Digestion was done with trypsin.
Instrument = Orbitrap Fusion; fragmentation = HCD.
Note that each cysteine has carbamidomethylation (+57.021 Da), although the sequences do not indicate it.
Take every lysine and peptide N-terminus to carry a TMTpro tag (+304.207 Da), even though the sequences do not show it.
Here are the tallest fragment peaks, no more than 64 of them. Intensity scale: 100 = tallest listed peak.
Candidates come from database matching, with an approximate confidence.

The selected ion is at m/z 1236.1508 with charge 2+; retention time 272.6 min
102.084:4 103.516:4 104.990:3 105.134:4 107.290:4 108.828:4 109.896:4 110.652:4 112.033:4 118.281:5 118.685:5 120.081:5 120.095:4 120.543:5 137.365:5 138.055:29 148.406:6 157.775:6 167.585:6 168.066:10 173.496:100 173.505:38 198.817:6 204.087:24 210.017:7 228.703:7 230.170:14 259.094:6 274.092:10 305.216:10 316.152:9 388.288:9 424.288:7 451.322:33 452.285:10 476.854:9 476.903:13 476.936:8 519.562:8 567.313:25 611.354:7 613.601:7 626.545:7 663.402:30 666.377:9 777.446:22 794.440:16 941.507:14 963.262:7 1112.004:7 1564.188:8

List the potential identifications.
1. FDVQFPENNWINPDK - 0.99

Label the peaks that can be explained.
120.081: immonium F
305.216: tag ion
424.288: a1
451.322: y1
452.285: b1
567.313: b2
663.402: y3
666.377: b3
777.446: y4
794.440: b4
941.507: b5

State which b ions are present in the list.
b1, b2, b3, b4 and b5.

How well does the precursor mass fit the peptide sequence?
Error +3.7 ppm vs. calculated m/z 1236.1462.